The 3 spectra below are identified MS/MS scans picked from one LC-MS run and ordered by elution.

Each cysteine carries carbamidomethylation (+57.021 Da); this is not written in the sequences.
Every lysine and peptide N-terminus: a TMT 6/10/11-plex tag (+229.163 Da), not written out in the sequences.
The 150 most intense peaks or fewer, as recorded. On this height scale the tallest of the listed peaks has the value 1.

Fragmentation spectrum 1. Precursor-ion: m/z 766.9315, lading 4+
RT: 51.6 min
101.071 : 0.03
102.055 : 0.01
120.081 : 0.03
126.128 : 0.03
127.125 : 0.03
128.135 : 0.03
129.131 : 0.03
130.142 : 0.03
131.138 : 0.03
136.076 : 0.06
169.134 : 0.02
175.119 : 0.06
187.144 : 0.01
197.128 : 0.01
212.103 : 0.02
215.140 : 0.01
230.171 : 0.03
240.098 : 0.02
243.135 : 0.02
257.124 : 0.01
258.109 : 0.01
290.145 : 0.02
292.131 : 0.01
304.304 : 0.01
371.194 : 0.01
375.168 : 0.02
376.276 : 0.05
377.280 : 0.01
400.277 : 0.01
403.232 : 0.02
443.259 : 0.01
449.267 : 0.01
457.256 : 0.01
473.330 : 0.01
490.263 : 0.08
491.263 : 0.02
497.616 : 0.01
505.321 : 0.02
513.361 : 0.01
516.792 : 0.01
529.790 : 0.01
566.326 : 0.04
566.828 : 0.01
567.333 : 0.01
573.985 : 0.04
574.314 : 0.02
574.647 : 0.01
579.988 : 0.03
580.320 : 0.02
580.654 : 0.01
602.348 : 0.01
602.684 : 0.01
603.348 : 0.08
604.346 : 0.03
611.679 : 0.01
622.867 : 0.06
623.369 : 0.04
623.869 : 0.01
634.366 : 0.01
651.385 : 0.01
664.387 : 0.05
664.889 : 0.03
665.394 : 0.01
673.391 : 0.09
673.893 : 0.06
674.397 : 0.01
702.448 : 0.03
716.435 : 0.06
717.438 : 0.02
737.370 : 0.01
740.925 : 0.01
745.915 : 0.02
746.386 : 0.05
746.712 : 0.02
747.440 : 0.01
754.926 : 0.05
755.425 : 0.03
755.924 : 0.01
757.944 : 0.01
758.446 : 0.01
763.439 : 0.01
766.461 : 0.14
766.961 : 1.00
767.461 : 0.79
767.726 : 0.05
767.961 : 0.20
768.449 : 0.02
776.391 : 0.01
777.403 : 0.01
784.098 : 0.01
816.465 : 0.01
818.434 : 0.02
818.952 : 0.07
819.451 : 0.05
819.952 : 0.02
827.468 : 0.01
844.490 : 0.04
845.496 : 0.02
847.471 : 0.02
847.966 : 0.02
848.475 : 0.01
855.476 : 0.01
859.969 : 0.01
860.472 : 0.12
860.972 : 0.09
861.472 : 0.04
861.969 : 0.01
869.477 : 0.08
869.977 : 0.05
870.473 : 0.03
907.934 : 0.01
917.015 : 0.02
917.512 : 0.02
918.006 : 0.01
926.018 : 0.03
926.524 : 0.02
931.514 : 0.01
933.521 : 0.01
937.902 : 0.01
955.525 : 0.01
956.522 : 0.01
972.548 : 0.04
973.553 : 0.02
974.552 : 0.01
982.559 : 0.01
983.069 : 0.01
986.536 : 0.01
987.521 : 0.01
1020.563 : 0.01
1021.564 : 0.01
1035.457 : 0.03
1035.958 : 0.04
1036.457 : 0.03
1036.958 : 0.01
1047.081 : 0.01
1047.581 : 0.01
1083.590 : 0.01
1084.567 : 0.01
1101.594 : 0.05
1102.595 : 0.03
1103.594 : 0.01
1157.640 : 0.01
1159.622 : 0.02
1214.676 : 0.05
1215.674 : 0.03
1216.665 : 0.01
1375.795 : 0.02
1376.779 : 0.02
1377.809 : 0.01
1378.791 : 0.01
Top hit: DKENSVLTYQTILEQQILSIDR
P(correct): 99%
Modified residues: only the fixed ones
Elemental formula: C129[13C]8H228N32[15N]2O44
Mass error: +3.6 ppm
Share of listed intensity explained: 43%
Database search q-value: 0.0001
Order taken from the database: D1-S5
Ion assignments:
175.12 → y(1)
290.15 → y(2)
403.23 → y(3)
490.26 → y(4)
603.35 → y(5)
716.44 → y(6)
844.49 → y(7)
972.55 → y(8)
1101.59 → y(9)
1214.68 → y(10)
664.39 → y(11)++
860.47 → y(14)++
516.79 → b(5)++
566.33 → b(6)++
622.87 → b(7)++
673.39 → b(8)++
754.93 → b(9)++
818.95 → b(10)++
869.48 → b(11)++
926.02 → b(12)++
982.56 → b(13)++
1047.08 → b(14)++
827.47 → y(7)-NH3
955.53 → y(8)-NH3
1083.59 → y(9)-H2O
1084.57 → y(9)-NH3
745.92 → b(9)-H2O++
917.02 → b(12)-H2O++
187.14 → int LT-CO
197.13 → int LT-H2O
215.14 → int LT
240.10 → int EQ-H2O
243.14 → int LE
257.12 → int QQ
258.11 → int EQ
292.13 → int YQ
371.19 → int LEQ
101.07 → immonium Q
102.06 → immonium E
136.08 → immonium Y
230.17 → cleaved tag
126.13 → reporter ion
127.13 → reporter ion
128.14 → reporter ion
129.13 → reporter ion
130.14 → reporter ion
131.14 → reporter ion
491.26 → y(4) M+1
566.83 → b(6)++ M+1
567.33 → b(6)++ M+2
604.35 → y(5) M+1
623.37 → b(7)++ M+1
623.87 → b(7)++ M+2
664.89 → y(11)++ M+1
665.39 → y(11)++ M+2
673.89 → b(8)++ M+1
674.40 → b(8)++ M+2
717.44 → y(6) M+1
755.43 → b(9)++ M+1
755.92 → b(9)++ M+2
819.45 → b(10)++ M+1
819.95 → b(10)++ M+2
845.50 → y(7) M+1
860.97 → y(14)++ M+1
861.47 → y(14)++ M+2
861.97 → y(14)++ M+3
869.98 → b(11)++ M+1
870.47 → b(11)++ M+2
917.51 → b(12)-H2O++ M+1
918.01 → b(12)-H2O++ M+2
926.52 → b(12)++ M+1
956.52 → y(8)-NH3 M+1
973.55 → y(8) M+1
974.55 → y(8) M+2
983.07 → b(13)++ M+1
1047.58 → b(14)++ M+1
1102.60 → y(9) M+1
1103.59 → y(9) M+2
1215.67 → y(10) M+1
Probable co-eluting peptide: GLLSWIEEK, charge 2, m/z 766.96; its peaks: y(1) 376.28, b(2) 400.28, y(2) 505.32, b(3) 513.36, y(3) 634.37, y(5) 933.52, y(6) 1020.56, b(8) 1157.64

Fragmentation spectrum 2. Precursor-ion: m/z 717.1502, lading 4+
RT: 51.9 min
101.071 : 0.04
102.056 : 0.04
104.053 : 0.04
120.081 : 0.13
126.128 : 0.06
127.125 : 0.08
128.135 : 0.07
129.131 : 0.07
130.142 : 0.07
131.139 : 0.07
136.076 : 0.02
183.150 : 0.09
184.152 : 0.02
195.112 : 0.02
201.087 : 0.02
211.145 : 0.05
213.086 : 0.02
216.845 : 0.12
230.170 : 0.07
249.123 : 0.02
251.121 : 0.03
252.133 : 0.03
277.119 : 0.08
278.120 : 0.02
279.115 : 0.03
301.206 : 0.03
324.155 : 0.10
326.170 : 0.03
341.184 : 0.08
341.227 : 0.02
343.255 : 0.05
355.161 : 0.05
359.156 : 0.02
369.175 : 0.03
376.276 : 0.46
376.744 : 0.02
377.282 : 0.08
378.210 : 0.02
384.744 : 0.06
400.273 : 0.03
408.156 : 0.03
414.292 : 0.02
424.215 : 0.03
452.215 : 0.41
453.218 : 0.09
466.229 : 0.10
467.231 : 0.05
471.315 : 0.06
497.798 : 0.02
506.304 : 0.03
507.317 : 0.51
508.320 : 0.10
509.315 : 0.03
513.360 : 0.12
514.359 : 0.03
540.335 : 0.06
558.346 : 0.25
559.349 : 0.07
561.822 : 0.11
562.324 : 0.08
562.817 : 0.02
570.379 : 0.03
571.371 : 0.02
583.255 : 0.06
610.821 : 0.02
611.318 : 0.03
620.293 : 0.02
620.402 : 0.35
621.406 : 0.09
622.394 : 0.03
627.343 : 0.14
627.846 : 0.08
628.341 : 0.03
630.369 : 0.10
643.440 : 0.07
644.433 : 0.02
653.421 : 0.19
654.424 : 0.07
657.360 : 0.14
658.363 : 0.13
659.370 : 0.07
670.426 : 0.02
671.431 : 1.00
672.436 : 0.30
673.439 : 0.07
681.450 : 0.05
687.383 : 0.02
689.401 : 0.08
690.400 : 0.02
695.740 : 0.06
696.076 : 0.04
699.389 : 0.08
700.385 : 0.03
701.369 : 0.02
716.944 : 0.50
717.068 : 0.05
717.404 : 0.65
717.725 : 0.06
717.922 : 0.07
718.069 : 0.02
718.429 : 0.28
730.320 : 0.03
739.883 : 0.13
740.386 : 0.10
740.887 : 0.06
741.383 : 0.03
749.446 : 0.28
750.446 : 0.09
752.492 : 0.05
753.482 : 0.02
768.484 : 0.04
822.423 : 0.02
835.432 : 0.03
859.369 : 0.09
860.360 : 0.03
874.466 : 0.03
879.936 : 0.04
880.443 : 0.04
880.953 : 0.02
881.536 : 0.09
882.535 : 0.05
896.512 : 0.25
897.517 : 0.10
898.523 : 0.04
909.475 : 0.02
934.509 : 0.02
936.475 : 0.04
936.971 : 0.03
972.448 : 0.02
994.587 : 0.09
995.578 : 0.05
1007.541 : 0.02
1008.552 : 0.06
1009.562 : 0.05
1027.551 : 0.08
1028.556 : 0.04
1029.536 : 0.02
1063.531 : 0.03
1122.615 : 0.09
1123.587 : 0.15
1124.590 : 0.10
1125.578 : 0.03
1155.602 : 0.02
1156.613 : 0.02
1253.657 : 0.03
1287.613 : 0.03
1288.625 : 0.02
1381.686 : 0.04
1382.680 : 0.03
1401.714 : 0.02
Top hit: ALVPAAELLDSGVISHEVYQQLQR
P(correct): 90%
Modified residues: only the fixed ones
Elemental formula: C125[13C]4H210N33[15N]O39
Mass error: +4.1 ppm
Share of listed intensity explained: 10%
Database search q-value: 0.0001
Order taken from the database: P4-A5, S11-H16, Y19-R24
Ion assignments:
835.43 → y(6)
934.51 → y(7)
1063.53 → y(8)
822.42 → y(14)++
879.94 → y(15)++
936.48 → y(16)++
301.21 → b(1)
414.29 → b(2)
513.36 → b(3)
681.45 → b(5)
752.49 → b(6)
881.54 → b(7)
101.07 → immonium Q
102.06 → immonium E
136.08 → immonium Y
230.17 → cleaved tag
126.13 → reporter ion
127.13 → reporter ion
128.14 → reporter ion
129.13 → reporter ion
130.14 → reporter ion
131.14 → reporter ion
514.36 → b(3) M+1
880.44 → y(15)++ M+1
882.54 → b(7) M+1
936.97 → y(16)++ M+1
Probable co-eluting peptide: AVASLPPEQMFELMK, charge 3, m/z 717.07; its peaks: y(1) 376.28, b(2) 400.27, b(3) 471.32, y(2) 507.32, b(4) 558.35, y(3) 620.40, b(5) 671.43, y(4) 749.45, b(6) 768.48, y(5) 896.51, y(6) 1027.55, y(7) 1155.60

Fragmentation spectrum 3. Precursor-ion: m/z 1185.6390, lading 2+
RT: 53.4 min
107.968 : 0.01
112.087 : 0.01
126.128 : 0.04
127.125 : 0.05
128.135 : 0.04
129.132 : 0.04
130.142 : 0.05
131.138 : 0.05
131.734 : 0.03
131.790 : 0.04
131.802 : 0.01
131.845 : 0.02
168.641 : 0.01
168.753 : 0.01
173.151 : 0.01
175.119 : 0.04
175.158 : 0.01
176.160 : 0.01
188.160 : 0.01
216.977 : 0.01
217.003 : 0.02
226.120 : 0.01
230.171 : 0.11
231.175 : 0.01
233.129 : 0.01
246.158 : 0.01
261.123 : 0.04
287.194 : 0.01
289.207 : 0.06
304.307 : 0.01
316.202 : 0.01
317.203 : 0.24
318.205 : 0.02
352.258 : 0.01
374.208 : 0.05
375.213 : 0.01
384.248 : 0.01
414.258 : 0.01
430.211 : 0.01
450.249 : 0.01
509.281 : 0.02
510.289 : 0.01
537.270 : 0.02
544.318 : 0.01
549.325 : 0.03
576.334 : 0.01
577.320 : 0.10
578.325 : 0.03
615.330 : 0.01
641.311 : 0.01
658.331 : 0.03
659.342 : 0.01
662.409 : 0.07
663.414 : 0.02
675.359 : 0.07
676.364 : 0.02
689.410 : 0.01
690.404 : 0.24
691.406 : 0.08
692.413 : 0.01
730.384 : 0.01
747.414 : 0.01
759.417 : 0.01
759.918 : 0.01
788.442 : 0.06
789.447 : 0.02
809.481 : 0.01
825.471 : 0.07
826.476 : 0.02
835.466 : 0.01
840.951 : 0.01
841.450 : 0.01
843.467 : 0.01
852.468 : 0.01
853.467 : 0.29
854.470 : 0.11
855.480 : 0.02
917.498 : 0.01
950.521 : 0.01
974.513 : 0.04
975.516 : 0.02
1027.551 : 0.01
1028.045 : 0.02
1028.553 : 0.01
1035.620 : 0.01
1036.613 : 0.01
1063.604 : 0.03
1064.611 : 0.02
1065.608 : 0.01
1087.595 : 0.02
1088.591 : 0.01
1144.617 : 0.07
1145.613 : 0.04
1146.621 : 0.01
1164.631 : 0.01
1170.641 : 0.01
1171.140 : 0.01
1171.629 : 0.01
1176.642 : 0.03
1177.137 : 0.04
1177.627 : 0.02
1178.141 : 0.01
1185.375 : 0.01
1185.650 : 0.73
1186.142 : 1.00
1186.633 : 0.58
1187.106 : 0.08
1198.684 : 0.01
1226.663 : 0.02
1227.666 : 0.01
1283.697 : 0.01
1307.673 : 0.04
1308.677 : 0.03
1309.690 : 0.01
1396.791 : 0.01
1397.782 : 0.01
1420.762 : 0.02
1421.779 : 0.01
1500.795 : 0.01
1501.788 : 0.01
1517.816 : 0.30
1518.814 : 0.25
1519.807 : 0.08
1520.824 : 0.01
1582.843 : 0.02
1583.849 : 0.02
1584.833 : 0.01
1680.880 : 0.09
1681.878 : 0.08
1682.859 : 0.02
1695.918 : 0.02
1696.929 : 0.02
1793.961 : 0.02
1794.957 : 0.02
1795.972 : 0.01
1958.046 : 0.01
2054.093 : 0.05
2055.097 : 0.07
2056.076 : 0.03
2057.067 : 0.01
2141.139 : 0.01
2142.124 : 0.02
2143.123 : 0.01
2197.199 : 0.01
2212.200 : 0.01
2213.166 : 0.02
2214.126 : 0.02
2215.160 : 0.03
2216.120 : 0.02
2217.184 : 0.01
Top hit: SPYLYPLYGLGELPQGFAR
P(correct): 99%
Modified residues: only the fixed ones
Elemental formula: C111[13C]4H169N24[15N]O29
Mass error: +0.5 ppm
Share of listed intensity explained: 89%
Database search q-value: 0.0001
Order taken from the database: P14-Q15, G16-F17
Ion assignments:
175.12 → y(1)
246.16 → y(2)
450.25 → y(4)
675.36 → y(6)
788.44 → y(7)
917.50 → y(8)
974.51 → y(9)
1087.60 → y(10)
1144.62 → y(11)
1307.67 → y(12)
1420.76 → y(13)
1517.82 → y(14)
759.42 → y(14)++
1680.88 → y(15)
840.95 → y(15)++
1793.96 → y(16)
2054.09 → y(18)
1027.55 → y(18)++
317.20 → b(1)
414.26 → b(2)
577.32 → b(3)
690.40 → b(4)
853.47 → b(5)
950.52 → b(6)
1063.60 → b(7)
1226.66 → b(8)
1283.70 → b(9)
1396.79 → b(10)
1582.84 → b(12)
1695.92 → b(13)
375.21 → y(3)-H2O
658.33 → y(6)-NH3
1500.80 → y(14)-NH3
835.47 → b(5)-H2O
289.21 → a(1)
549.33 → a(3)
662.41 → a(4)
825.47 → a(5)
1176.64 → precursor-H2O++
1185.65 → precursor++
226.12 → int PQ
233.13 → int PY-CO
261.12 → int PY
374.21 → int PYL
430.21 → int PQGF
537.27 → int PYLY
544.32 → int PLYGL
747.41 → int PYLYPL
112.09 → immonium R-NH3
230.17 → cleaved tag
126.13 → reporter ion
127.13 → reporter ion
128.14 → reporter ion
129.13 → reporter ion
130.14 → reporter ion
131.14 → reporter ion
231.18 → cleaved tag M+1
318.21 → b(1) M+1
578.33 → b(3) M+1
663.41 → a(4) M+1
676.36 → y(6) M+1
691.41 → b(4) M+1
692.41 → b(4) M+2
759.92 → y(14)++ M+1
789.45 → y(7) M+1
826.48 → a(5) M+1
841.45 → y(15)++ M+1
854.47 → b(5) M+1
855.48 → b(5) M+2
975.52 → y(9) M+1
1028.05 → y(18)++ M+1
1028.55 → y(18)++ M+2
1064.61 → b(7) M+1
1065.61 → b(7) M+2
1088.59 → y(10) M+1
1145.61 → y(11) M+1
1146.62 → y(11) M+2
1177.14 → precursor-H2O++ M+1
1186.14 → precursor++ M+1
1186.63 → precursor++ M+2
1227.67 → b(8) M+1
1308.68 → y(12) M+1
1309.69 → y(12) M+2
1397.78 → b(10) M+1
1501.79 → y(14)-NH3 M+1
1518.81 → y(14) M+1
1519.81 → y(14) M+2
1583.85 → b(12) M+1
1681.88 → y(15) M+1
1696.93 → b(13) M+1
1794.96 → y(16) M+1
1795.97 → y(16) M+2
2055.10 → y(18) M+1

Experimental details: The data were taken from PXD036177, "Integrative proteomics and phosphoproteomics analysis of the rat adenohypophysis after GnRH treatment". The sample material stems from Rattus norvegicus. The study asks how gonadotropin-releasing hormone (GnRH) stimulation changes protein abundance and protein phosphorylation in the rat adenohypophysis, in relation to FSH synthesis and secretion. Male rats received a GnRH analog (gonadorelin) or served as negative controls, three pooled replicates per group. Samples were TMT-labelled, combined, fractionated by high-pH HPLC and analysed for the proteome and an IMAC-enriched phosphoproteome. Experimental condition: material: adenohypophysis; multiplexed conditions: negative control and GnRH (gonadorelin) treated. The digestion used trypsin. For these measurements the instrument was Q Exactive HF and fragmentation was done by HCD.